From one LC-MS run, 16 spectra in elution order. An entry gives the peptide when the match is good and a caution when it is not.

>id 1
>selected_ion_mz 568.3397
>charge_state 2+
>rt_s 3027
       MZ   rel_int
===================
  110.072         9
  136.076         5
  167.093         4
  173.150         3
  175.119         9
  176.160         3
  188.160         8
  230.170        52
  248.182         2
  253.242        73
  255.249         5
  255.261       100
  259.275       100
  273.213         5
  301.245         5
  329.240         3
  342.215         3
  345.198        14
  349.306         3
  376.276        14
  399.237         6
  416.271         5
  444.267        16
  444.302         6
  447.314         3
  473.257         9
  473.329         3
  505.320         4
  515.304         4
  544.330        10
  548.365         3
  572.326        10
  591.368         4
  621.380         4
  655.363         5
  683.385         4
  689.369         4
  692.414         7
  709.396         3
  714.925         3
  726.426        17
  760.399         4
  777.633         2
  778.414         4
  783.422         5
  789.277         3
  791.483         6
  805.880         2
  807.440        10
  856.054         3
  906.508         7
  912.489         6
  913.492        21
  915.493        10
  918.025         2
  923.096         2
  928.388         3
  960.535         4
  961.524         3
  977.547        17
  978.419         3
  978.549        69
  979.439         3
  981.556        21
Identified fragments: {"376.276": "y1 +K(tmt)", "447.314": "y2 +A", "591.368": "y4 +GS", "692.414": "y5 +T", "791.483": "y6 +V", "345.198": "b1 +(tmt)-D", "444.267": "b2 +V", "689.369": "b5 +TGS", "760.399": "b6 +A", "416.271": "a2", "230.170": "intact tag"}
Peptide call: (tmt)-DVTGSAK(tmt) - 0.55
Measured neutral mass: 1134.665 Da

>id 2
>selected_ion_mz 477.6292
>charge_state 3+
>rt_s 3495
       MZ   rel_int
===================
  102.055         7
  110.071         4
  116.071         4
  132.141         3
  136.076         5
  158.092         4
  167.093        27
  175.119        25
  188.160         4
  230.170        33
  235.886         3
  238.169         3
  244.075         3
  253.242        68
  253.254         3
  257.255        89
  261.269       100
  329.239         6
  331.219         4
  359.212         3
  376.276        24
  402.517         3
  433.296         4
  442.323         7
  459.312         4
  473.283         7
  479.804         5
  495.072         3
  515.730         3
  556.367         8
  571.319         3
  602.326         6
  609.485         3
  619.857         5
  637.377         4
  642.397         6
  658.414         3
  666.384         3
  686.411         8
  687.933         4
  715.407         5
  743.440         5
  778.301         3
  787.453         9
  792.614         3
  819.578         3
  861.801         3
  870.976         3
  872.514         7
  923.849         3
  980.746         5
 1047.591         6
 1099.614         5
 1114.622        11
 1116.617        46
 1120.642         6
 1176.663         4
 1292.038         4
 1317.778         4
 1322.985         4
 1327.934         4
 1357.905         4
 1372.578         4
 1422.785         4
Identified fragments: no assignments
Peptide call: unidentified
Measured neutral mass: 1429.866 Da

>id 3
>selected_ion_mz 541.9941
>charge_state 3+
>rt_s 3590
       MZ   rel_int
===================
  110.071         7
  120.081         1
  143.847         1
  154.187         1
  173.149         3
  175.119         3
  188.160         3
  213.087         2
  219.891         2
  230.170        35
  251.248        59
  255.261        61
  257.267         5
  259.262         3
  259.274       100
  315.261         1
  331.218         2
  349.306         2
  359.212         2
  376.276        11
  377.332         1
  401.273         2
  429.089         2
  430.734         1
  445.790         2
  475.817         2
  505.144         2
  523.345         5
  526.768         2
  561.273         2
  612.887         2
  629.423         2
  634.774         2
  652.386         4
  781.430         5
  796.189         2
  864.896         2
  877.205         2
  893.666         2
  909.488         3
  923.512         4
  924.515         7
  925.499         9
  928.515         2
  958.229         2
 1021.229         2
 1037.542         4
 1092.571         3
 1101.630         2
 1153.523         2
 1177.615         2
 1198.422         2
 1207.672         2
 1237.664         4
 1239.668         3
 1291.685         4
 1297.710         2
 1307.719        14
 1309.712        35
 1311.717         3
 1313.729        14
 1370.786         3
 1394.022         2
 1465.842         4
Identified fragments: {"376.276": "y1 +K(tmt)", "523.345": "y2 +F", "652.386": "y3 +E", "781.430": "y4 +E", "909.488": "y5 +Q", "1037.542": "y6 +Q", "1101.630": "b5", "120.081": "immonium F", "230.170": "intact tag"}
Peptide call: (tmt)-K(tmt)QQEEFK(tmt) - 0.90
PTMs: a TMT 6/10/11-plex tag on the N-terminus, a TMT 6/10/11-plex tag on K1 and a TMT 6/10/11-plex tag on K7 | Precursor error: +0.3 ppm | Cleavages seen: 6 of 6 | Measured neutral mass: 1622.960 Da | Residues whose order the peaks leave open: none

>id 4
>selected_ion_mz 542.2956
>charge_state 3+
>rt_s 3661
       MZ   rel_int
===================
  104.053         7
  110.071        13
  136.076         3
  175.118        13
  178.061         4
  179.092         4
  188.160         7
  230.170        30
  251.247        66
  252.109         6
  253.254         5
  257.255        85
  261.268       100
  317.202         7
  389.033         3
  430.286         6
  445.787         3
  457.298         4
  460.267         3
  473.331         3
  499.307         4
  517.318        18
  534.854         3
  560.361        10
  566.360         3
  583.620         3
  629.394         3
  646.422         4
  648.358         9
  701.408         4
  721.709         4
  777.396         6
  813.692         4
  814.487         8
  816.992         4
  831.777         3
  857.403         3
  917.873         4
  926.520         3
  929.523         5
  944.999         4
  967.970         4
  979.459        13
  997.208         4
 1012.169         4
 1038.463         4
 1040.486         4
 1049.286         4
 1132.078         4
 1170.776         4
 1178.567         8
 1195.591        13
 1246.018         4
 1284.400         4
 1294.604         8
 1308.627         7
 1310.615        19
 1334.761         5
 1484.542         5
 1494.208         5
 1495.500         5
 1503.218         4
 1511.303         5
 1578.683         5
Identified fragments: {"175.118": "y1 +R", "646.422": "y3 +K(tmt)N", "1195.591": "y8", "317.202": "b1 +(tmt)-S", "430.286": "b2 +L", "517.318": "b3 +S", "648.358": "b4 +M", "777.396": "b5 +E", "979.459": "b7 +SD", "629.394": "y3-NH3", "1178.567": "y8-NH3", "499.307": "b3-H2O", "104.053": "immonium M", "230.170": "intact tag"}
Peptide call: (tmt)-SLSMESDK(tmt)NR - 0.99
PTMs: a TMT 6/10/11-plex tag on the N-terminus and a TMT 6/10/11-plex tag on K8 | Precursor error: -0.4 ppm | Cleavages seen: 7 of 9 | Measured neutral mass: 1623.865 Da | Residues whose order the peaks leave open: S6-D7, K8-N9

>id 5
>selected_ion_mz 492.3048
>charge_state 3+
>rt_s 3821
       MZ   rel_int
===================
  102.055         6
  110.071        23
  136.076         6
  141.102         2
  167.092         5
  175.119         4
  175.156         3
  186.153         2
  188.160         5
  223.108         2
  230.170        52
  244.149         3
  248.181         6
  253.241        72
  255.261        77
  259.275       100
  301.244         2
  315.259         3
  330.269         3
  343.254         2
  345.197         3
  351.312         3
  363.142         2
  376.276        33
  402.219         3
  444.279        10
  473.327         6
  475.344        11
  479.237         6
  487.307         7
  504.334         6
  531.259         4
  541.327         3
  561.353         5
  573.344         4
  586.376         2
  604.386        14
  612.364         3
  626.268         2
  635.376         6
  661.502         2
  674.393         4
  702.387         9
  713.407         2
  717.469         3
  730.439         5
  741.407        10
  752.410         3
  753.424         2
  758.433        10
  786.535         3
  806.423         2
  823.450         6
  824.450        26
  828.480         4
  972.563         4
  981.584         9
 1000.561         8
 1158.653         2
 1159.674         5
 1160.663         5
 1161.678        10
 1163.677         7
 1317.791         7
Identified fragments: {"376.276": "y1 +K(tmt)", "475.344": "y2 +V", "604.386": "y3 +E", "717.469": "y4 +I", "758.433": "b5", "1000.561": "b7 +IE", "586.376": "y3-H2O", "541.327": "b3-NH3", "612.364": "b4-NH3", "741.407": "b5-NH3", "730.439": "a5", "972.563": "a7", "102.055": "immonium E", "230.170": "intact tag"}
Peptide call: (tmt)-RTAAEIEVK(tmt) - 0.80
Measured neutral mass: 1473.893 Da

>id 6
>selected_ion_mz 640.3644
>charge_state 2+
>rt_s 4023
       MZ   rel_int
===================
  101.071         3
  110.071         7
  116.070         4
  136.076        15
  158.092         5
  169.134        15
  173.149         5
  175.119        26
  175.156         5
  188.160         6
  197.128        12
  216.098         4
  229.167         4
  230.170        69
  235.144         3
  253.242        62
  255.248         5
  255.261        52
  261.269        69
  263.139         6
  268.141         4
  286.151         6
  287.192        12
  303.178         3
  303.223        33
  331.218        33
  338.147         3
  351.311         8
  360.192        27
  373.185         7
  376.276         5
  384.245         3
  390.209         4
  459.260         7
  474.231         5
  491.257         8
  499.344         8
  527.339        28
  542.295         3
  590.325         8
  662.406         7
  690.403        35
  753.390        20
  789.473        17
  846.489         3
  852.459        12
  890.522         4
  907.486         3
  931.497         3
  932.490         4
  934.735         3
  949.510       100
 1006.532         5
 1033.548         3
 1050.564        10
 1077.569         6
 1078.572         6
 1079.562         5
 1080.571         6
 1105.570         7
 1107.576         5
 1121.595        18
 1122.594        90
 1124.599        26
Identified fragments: {"175.119": "y1 +R", "303.178": "y2 +Q", "390.209": "y3 +S", "491.257": "y4 +T", "590.325": "y5 +V", "753.390": "y6 +Y", "852.459": "y7 +V", "949.510": "y8 +P", "331.218": "b1 +(tmt)-T", "527.339": "b3 +PV", "690.403": "b4 +Y", "789.473": "b5 +V", "890.522": "b6 +T", "158.092": "y1-NH3", "286.151": "y2-NH3", "373.185": "y3-NH3", "474.231": "y4-NH3", "931.497": "y8-H2O", "932.490": "y8-NH3", "303.223": "a1", "499.344": "a3", "662.406": "a4", "360.192": "internal PVY", "459.260": "internal PVYV", "101.071": "immonium Q", "136.076": "immonium Y", "230.170": "intact tag"}
Peptide call: (tmt)-TPVYVTSQR - 0.99
PTMs: a TMT 6/10/11-plex tag on the N-terminus | Precursor error: +0.6 ppm | Cleavages seen: 8 of 8 | Measured neutral mass: 1278.714 Da | Residues whose order the peaks leave open: none

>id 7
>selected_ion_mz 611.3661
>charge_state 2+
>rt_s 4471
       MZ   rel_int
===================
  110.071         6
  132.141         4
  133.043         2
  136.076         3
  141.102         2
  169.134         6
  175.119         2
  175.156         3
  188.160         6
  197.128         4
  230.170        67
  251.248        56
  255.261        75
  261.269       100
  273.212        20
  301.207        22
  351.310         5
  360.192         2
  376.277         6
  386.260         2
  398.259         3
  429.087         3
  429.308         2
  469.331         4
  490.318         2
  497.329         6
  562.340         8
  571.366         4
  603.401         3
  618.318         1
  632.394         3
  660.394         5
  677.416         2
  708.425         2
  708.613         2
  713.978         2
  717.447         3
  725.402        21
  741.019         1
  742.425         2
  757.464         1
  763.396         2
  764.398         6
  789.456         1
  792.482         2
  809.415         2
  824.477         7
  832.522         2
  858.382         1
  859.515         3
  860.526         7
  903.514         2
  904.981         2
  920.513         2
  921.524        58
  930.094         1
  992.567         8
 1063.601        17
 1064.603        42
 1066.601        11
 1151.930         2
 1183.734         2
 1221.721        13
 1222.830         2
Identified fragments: no assignments
Peptide call: no peptide assigned
Measured neutral mass: 1220.718 Da

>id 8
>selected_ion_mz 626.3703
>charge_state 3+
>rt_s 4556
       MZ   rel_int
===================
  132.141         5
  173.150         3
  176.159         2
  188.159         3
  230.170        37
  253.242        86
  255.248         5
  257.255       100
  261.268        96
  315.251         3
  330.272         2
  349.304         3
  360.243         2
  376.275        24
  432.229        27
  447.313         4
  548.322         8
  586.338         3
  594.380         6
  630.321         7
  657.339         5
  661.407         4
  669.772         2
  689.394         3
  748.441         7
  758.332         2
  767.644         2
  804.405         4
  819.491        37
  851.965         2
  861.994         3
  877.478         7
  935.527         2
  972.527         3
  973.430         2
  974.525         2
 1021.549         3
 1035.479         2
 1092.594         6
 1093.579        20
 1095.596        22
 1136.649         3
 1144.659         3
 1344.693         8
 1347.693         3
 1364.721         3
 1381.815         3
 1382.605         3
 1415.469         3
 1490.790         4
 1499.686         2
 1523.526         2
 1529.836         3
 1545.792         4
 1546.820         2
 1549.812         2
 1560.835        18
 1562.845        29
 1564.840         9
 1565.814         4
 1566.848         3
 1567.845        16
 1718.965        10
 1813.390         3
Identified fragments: {"376.275": "y1 +K(tmt)", "548.322": "y3 +GD", "661.407": "y4 +I", "748.441": "y5 +S", "877.478": "y6 +E", "586.338": "b3 +(ac)-ADK(tmt)", "230.170": "intact tag"}
Peptide call: (ac)-ADK(tmt)GK(tmt)ESIGDK(tmt) - 0.85
PTMs: acetylation on the N-terminus, a TMT 6/10/11-plex tag on K3, a TMT 6/10/11-plex tag on K5 and a TMT 6/10/11-plex tag on K11 | Precursor error: +0.9 ppm | Cleavages seen: 6 of 10 | Measured neutral mass: 1876.089 Da | Residues whose order the peaks leave open: A1-K3, G4-K5, G9-D10

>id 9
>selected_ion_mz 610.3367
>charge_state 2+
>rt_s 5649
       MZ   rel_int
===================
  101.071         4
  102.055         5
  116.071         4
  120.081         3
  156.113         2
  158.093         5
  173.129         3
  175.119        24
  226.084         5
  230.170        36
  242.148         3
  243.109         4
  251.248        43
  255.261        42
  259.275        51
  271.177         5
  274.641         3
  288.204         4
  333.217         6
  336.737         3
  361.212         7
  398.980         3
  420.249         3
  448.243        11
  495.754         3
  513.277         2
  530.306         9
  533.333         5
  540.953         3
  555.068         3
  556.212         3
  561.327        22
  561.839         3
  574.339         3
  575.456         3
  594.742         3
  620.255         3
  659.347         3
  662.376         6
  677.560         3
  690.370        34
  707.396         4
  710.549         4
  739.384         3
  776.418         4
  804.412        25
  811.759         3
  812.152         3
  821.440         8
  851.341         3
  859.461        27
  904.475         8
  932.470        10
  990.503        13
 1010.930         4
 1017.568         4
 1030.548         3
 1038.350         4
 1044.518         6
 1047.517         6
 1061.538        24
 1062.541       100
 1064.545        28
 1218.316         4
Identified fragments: {"175.119": "y1 +R", "288.204": "y2 +L", "530.306": "y4 +NQ", "659.347": "y5 +E", "859.461": "y7 +SL", "361.212": "b1 +(tmt)-M", "448.243": "b2 +S", "561.327": "b3 +L", "690.370": "b4 +E", "804.412": "b5 +N", "932.470": "b6 +Q", "158.093": "y1-NH3", "271.177": "y2-NH3", "513.277": "y4-NH3", "333.217": "a1", "420.249": "a2", "533.333": "a3", "662.376": "a4", "776.418": "a5", "904.475": "a6", "101.071": "immonium Q", "102.055": "immonium E", "230.170": "intact tag"}
Peptide call: (tmt)-MSLENQLR - 0.90
PTMs: a TMT 6/10/11-plex tag on the N-terminus | Precursor error: -0.4 ppm | Cleavages seen: 7 of 7 | Measured neutral mass: 1218.659 Da | Residues whose order the peaks leave open: none

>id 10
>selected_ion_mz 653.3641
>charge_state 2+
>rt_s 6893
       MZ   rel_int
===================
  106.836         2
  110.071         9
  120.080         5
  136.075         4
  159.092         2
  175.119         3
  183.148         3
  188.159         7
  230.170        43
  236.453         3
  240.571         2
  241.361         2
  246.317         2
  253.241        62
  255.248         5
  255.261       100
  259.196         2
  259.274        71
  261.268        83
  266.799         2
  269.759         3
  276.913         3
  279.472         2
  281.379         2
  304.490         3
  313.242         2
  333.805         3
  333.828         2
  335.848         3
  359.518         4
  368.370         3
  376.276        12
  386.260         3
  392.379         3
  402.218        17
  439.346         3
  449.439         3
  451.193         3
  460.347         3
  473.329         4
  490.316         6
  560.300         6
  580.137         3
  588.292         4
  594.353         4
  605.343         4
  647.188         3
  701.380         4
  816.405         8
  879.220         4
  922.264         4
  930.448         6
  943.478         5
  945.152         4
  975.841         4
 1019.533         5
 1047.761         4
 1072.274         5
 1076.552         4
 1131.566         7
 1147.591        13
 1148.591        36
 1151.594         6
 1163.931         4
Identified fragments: {"376.276": "y1 +K(tmt)", "490.316": "y2 +N", "605.343": "y3 +D", "1019.533": "y6 +DWL", "402.218": "b2 +(tmt)-GD", "588.292": "b3 +W", "701.380": "b4 +L", "816.405": "b5 +D", "930.448": "b6 +N", "259.196": "a1", "560.300": "a3", "159.092": "immonium W", "230.170": "intact tag"}
Peptide call: (tmt)-GDWLDNK(tmt) - 0.80
Measured neutral mass: 1304.714 Da

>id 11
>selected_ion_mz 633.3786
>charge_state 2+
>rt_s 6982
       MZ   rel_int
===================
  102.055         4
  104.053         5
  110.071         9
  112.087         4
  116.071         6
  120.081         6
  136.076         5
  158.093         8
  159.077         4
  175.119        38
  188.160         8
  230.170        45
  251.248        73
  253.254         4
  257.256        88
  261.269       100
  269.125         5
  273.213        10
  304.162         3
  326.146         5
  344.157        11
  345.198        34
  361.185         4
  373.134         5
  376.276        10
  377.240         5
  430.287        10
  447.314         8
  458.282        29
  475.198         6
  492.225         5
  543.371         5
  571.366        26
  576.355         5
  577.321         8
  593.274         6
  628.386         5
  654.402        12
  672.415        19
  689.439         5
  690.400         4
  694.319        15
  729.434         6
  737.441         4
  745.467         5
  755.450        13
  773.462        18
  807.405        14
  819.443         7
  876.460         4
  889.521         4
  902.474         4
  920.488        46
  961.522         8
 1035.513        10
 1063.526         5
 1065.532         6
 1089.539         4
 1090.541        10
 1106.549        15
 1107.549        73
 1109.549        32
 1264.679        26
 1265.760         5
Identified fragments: {"376.276": "y1 +K(tmt)", "447.314": "y2 +A", "576.355": "y3 +E", "689.439": "y4 +I", "889.521": "y6 +AE", "377.240": "b1 +(tmt)-F", "577.321": "b3 +AE", "690.400": "b4 +I", "819.443": "b5 +E", "430.287": "y2-NH3", "672.415": "y4-NH3", "102.055": "immonium E", "120.081": "immonium F", "230.170": "intact tag"}
Peptide call: (tmt)-FAEIEAK(tmt) - 0.65
Measured neutral mass: 1264.743 Da
Another precursor seems to contribute: (tmt)-DLLTTMGER, charge 2, m/z 632.84; its peaks: y1 175.119, y2 304.162, y3 361.185, b2 458.282, y4 492.225, b3 571.366, y5 593.274, y6 694.319, b5 773.462, y7 807.405, y8 920.488, b7 961.522

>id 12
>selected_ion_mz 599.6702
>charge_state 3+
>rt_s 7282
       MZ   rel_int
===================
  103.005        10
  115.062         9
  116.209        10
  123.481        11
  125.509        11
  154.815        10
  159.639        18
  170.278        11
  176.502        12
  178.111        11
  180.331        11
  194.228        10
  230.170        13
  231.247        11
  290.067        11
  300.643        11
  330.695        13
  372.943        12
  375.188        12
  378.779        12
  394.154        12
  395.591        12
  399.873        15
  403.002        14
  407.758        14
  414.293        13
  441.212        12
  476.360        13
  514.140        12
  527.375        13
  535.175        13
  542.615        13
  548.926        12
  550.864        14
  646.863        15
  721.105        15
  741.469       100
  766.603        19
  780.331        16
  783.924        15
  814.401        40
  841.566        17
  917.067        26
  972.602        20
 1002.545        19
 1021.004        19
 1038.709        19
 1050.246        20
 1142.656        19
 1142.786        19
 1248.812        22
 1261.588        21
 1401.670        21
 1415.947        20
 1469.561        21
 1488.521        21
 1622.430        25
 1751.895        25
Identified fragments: no assignments
Peptide call: no reliable match
Measured neutral mass: 1795.989 Da

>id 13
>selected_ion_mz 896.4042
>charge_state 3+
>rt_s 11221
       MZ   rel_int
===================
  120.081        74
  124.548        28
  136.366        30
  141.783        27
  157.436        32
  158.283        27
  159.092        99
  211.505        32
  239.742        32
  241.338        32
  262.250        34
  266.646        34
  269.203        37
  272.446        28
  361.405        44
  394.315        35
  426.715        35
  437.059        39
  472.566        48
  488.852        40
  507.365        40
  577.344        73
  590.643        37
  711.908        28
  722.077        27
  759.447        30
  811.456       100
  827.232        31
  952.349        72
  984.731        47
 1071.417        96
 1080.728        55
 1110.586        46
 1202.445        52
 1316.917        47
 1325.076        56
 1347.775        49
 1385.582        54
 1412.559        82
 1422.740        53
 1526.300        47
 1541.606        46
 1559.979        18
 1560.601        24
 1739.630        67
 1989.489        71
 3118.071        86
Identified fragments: {"577.344": "y5", "811.456": "y7 +PH", "952.349": "b7", "1412.559": "b11", "120.081": "immonium F", "159.092": "immonium W"}
Peptide call: (ac)-GEEDRYC(cam)FIAEWYDPHAAFIR - 0.60
Measured neutral mass: 2686.191 Da

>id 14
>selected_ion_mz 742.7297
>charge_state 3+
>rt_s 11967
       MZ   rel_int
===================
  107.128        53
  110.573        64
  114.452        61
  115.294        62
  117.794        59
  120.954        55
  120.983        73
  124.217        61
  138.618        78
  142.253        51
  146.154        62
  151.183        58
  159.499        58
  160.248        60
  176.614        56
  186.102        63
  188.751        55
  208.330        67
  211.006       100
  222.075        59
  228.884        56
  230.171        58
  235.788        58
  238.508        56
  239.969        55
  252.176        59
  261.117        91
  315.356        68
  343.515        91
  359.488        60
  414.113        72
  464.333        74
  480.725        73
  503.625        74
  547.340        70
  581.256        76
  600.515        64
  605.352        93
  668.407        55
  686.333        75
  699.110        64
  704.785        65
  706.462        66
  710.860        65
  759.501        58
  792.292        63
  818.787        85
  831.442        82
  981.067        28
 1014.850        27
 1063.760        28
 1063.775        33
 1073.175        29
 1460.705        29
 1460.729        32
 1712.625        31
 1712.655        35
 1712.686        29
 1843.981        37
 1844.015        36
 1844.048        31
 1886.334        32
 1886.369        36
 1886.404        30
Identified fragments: no assignments
Peptide call: not identified
Measured neutral mass: 2225.167 Da

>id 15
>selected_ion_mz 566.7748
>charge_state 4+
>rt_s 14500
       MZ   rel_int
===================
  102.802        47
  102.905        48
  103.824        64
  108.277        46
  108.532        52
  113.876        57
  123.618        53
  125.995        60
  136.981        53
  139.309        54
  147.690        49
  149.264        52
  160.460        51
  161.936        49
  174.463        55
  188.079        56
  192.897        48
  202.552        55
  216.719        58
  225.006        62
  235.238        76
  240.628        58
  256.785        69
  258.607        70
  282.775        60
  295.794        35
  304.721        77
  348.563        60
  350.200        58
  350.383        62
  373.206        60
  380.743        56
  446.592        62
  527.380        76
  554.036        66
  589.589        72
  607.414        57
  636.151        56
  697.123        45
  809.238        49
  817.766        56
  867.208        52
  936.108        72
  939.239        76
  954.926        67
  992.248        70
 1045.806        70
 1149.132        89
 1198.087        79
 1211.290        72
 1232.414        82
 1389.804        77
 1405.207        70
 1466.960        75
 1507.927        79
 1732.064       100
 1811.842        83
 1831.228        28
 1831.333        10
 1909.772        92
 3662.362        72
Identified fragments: no assignments
Peptide call: unknown
Measured neutral mass: 2263.070 Da

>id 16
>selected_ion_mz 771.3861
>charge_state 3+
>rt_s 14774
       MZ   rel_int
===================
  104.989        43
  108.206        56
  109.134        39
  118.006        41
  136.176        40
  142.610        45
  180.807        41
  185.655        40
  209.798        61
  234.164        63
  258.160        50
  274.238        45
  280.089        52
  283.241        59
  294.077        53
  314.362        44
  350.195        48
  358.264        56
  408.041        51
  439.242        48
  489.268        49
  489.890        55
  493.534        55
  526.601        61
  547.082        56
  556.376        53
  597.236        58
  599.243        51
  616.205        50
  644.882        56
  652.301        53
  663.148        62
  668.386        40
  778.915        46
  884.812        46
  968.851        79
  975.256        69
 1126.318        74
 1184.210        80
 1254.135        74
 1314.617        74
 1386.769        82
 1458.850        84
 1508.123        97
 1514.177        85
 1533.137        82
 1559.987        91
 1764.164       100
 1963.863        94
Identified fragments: no assignments
Peptide call: no peptide assigned
Measured neutral mass: 2311.136 Da

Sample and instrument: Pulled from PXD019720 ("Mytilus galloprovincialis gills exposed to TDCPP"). Taxonomy: Mytilus galloprovincialis. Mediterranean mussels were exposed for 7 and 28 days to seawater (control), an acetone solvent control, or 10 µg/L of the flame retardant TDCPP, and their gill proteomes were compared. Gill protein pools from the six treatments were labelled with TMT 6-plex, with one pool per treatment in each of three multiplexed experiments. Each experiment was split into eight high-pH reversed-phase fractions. Sample conditions: run type: fraction series; material: gills; mixed conditions: control, solvent control (acetone) and TDCPP 10 µg/L at 7 and 28 days; extract: high pH reversed-phase peptide fraction; fraction: fraction 4. Enzyme: trypsin. Mass spectrometer: LTQ Orbitrap Elite.